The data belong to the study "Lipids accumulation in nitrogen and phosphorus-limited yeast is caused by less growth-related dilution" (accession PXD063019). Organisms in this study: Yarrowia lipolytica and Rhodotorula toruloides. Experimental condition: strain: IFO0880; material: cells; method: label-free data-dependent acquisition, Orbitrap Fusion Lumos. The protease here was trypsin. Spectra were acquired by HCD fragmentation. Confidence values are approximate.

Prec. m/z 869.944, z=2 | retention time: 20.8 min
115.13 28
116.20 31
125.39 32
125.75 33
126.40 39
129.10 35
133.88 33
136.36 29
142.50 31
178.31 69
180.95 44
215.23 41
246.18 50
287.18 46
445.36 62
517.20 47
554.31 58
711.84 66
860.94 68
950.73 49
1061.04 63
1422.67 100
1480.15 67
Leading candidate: SAAAPRPANGTNGAADAVK
Estimated probability: 60%
Close rivals: none found
Peaks accounted for:
246.18,y2+
554.31,b6+
1422.67,b16+
711.84,b16++
129.10,y1-H2O+
860.94,precursor-H2O++